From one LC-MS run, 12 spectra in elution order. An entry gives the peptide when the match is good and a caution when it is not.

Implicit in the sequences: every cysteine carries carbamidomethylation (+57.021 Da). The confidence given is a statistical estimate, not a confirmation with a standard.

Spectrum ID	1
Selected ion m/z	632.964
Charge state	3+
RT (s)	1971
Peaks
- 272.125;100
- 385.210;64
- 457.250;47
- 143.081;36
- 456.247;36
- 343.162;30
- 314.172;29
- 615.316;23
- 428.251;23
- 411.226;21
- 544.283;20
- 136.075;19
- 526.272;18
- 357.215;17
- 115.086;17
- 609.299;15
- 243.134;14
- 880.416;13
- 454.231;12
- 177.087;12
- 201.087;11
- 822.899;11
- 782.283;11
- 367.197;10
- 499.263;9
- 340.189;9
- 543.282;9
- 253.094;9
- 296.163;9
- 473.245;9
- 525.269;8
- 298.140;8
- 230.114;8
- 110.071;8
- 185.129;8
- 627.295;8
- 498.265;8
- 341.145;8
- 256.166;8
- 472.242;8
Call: HDLAQN[Deamidated]SNSASEPDRVR - 0.50; alternatively HDLAQ[Deamidated]NSNSASEPDRVR - 0.05; alternatively something else - 0.45
Too few site-determining ions to place the modification firmly.
Identified fragments for the first candidate: 609.299 -> y11++, 822.899 -> y15++, 880.416 -> y16++, 253.094 -> b2, 456.247 -> y8-H2O++, 627.295 -> prec-NH3+++, 110.071 -> imm. H

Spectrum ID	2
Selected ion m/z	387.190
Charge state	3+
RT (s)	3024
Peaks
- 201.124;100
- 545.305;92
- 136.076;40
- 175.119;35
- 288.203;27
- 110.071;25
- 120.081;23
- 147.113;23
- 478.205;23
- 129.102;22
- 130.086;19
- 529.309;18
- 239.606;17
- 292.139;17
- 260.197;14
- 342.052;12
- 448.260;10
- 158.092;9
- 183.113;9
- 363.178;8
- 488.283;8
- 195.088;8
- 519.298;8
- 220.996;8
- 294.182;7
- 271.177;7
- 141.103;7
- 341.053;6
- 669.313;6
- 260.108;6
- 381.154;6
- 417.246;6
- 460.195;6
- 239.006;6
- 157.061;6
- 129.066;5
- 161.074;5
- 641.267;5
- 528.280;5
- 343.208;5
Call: PGHADYAGMLK - 0.99
Identified fragments: 147.113 -> y1, 260.197 -> y2, 448.260 -> y4, 519.298 -> y5, 292.139 -> b3, 363.178 -> b4, 478.205 -> b5, 239.606 -> b5++, 641.267 -> b6, 129.102 -> y1-H2O, 130.086 -> y1-NH3, 460.195 -> b5-H2O, 260.108 -> internal AGM, 381.154 -> internal GHAD, 110.071 -> imm. H, 136.076 -> imm. Y

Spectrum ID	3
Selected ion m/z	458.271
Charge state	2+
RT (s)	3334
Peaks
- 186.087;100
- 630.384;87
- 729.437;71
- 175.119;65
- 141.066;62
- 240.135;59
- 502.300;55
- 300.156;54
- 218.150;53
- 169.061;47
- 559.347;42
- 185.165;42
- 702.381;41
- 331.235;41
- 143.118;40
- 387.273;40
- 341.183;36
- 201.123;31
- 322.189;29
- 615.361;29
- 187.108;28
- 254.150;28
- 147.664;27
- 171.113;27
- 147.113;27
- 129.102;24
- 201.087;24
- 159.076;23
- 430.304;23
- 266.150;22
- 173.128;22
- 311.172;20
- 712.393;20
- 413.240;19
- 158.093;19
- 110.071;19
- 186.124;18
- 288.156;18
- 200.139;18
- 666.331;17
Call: ANVAEVLAK as its M+1 isotope - 0.99
Identified fragments: 147.113 -> y1, 218.150 -> y2, 331.235 -> y3, 430.304 -> y4, 559.347 -> y5, 630.384 -> y6, 186.087 -> b2, 129.102 -> y1-H2O, 200.139 -> y2-H2O, 201.123 -> y2-NH3, 169.061 -> b2-NH3, 158.093 -> a2, 300.156 -> internal VAE, 413.240 -> internal AEVL

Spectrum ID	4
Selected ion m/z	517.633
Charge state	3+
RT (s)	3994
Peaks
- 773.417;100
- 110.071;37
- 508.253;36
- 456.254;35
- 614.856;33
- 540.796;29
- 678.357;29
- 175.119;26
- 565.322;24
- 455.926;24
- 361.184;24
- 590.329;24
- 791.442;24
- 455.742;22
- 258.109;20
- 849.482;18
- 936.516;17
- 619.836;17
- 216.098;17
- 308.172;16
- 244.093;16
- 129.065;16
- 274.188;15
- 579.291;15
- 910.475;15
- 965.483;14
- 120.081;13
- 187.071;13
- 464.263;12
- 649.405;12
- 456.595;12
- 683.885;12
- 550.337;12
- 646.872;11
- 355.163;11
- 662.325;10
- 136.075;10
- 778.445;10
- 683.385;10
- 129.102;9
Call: LAHVGDRTGLELIR as its M+1 isotope - 0.85; alternatively something else - 0.15
Identified fragments: 175.119 -> y1, 565.322 -> y10++, 614.856 -> y11++, 683.385 -> y12++, 455.926 -> y12+++, 110.071 -> imm. H, 683.885 -> y12++ M+1

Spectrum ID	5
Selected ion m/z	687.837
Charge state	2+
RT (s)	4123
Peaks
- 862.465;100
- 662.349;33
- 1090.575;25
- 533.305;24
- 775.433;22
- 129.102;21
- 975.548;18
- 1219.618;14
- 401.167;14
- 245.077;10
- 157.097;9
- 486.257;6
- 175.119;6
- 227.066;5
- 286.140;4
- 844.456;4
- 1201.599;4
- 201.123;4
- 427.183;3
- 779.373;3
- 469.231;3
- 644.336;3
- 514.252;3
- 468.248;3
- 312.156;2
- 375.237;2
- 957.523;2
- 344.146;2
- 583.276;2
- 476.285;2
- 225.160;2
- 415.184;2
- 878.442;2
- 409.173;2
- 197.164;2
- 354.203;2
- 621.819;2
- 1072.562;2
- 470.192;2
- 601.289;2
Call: MPGMDGAQVAAAVR as its M+1 isotope - 0.50; alternatively something else - 0.50
Identified fragments: 175.119 -> y1, 957.523 -> y10, 621.819 -> y13++

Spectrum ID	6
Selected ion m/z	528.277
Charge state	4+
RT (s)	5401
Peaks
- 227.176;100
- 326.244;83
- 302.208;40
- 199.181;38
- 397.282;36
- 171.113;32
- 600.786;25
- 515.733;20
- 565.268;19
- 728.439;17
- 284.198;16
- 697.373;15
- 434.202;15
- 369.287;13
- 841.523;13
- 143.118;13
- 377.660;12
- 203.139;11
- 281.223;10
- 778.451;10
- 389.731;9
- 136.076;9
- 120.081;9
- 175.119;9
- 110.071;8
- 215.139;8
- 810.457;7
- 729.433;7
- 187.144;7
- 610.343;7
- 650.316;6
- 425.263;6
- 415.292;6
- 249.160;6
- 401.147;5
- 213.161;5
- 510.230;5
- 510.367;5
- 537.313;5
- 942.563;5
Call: RDSEHELYVAVLSNALHR as its M+1 isotope - 0.99
Identified fragments: 175.119 -> y1, 425.263 -> y3, 610.343 -> y5, 697.373 -> y6, 810.457 -> y7, 377.660 -> b6++, 434.202 -> b7++, 515.733 -> b8++, 565.268 -> b9++, 600.786 -> b10++, 650.316 -> b11++, 284.198 -> internal AVL, 110.071 -> imm. H, 136.076 -> imm. Y

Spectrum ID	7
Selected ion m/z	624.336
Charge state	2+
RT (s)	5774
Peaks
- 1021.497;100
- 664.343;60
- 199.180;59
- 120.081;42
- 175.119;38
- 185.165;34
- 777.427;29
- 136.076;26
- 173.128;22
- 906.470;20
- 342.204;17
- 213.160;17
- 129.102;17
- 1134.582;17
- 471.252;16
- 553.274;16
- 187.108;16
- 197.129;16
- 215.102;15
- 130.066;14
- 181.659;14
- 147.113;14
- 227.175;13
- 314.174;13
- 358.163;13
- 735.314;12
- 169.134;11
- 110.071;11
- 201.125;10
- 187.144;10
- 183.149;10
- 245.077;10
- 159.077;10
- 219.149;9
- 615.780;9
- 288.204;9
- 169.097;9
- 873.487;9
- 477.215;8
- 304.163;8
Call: LLDELGLW[Trp->Kynurenin]ER - 0.90
Identified fragments: 175.119 -> y1, 304.163 -> y2, 664.343 -> y5, 777.427 -> y6, 906.470 -> y7, 1021.497 -> y8, 1134.582 -> y9, 227.175 -> b2, 342.204 -> b3, 477.215 -> y3-NH3, 199.180 -> a2, 245.077 -> internal DE, 358.163 -> internal LDE

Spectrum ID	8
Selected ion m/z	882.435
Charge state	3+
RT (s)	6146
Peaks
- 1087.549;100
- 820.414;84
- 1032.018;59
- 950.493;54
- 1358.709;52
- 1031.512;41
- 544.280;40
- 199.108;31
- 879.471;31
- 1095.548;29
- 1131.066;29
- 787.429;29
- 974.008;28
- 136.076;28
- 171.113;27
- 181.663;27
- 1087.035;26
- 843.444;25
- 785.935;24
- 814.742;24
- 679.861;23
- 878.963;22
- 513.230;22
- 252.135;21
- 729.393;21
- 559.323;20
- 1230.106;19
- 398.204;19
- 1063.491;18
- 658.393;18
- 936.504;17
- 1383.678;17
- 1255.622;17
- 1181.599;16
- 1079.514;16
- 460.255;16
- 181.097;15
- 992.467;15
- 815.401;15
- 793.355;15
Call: GEPTAQDW[Trp->Kynurenin]ADLVGTIHYEVVTSPR - 0.90
Identified fragments: 460.255 -> y4, 559.323 -> y5, 658.393 -> y6, 787.429 -> y7, 950.493 -> y8, 1087.549 -> y9, 544.280 -> y9++, 1358.709 -> y12, 679.861 -> y12++, 729.393 -> y13++, 785.935 -> y14++, 843.444 -> y15++, 878.963 -> y16++, 974.008 -> y17++, 1031.512 -> y18++, 1095.548 -> y19++, 1131.066 -> y20++, 1181.599 -> y21++, 1230.106 -> y22++, 820.414 -> y22+++, 1087.035 -> y19-NH3++, 171.113 -> internal PT-CO, 181.097 -> internal PT-H2O, 199.108 -> internal PT, 398.204 -> internal PTAQ, 513.230 -> internal PTAQD, 136.076 -> imm. Y, 879.471 -> y16++ M+1, 1032.018 -> y18++ M+1

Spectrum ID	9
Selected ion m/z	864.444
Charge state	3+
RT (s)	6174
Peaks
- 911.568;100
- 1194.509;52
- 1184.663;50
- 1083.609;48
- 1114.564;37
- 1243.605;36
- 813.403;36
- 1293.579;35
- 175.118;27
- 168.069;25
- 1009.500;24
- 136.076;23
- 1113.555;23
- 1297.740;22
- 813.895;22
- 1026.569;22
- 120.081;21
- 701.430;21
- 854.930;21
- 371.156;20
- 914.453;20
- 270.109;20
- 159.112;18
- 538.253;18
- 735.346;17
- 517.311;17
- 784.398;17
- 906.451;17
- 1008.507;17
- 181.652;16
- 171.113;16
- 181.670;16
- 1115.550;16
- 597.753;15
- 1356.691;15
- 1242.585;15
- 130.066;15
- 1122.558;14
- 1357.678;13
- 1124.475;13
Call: SREYQADESGAVLTGDPLALASALR as its M+1 isotope - 0.90
Identified fragments: 175.118 -> y1, 517.311 -> y5, 701.430 -> y7, 911.568 -> y9, 1083.609 -> y11, 1184.663 -> y12, 1297.740 -> y13, 735.346 -> b6, 1194.509 -> b11, 597.753 -> b11++, 1293.579 -> b12, 171.113 -> internal AV, 270.109 -> internal GDP, 371.156 -> internal TGDP, 136.076 -> imm. Y

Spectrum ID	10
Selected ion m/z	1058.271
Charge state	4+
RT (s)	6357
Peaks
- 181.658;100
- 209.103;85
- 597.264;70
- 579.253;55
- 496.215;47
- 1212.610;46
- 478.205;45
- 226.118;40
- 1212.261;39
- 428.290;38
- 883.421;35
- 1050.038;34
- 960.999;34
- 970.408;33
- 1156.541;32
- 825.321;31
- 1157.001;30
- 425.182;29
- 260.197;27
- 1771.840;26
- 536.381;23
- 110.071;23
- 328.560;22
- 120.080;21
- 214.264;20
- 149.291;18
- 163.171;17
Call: AHDTATPQFVSSPGYEHAWLNPDNTEVSIDHLLSAPAIK as its M+1 isotope - 0.45; alternatively AHDTATPQFVSSPGYEHAWLNPDN[Deamidated]TEVSIDHLLSAPAIK - 0.10; alternatively something else - 0.45
The 1 Da shift has two readings: isotope or deamidation.
Identified fragments for the first candidate: 260.197 -> y2, 428.290 -> y4, 209.103 -> b2, 425.182 -> b4, 496.215 -> b5, 597.264 -> b6, 478.205 -> b5-H2O, 579.253 -> b6-H2O, 226.118 -> internal PQ, 110.071 -> imm. H, 120.080 -> imm. F

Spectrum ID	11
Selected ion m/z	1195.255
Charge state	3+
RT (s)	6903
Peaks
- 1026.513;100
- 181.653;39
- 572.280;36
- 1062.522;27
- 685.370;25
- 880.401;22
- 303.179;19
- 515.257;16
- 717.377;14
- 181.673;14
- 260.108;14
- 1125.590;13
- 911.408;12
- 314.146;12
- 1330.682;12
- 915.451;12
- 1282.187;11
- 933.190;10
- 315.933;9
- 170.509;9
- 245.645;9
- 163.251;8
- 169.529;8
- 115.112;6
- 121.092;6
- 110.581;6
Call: MQPSPDSPAPLNVTVPFDSELGLQFTELGPDGAR as its M+1 isotope - 0.60; alternatively something else - 0.40
Identified fragments: 303.179 -> y3, 515.257 -> y5, 572.280 -> y6, 685.370 -> y7, 915.451 -> y9, 1062.522 -> y10, 260.108 -> b2, 911.408 -> b9

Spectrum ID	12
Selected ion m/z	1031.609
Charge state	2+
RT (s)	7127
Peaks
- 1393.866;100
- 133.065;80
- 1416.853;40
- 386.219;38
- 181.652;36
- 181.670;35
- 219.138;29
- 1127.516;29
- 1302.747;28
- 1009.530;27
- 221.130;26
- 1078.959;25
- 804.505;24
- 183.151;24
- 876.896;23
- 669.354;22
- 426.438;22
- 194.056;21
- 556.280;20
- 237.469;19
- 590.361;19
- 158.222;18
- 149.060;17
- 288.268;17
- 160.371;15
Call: EALGQGIPARPVIIGPITFL - 0.60; alternatively something else - 0.40
Identified fragments: 590.361 -> y5, 1393.866 -> y13, 556.280 -> b6, 669.354 -> b7, 1302.747 -> b13

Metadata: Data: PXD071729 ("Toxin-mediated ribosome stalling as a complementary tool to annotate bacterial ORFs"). Sample from Mycobacterium tuberculosis H37Rv. Digest: trypsin. The peptides were measured on Orbitrap Eclipse.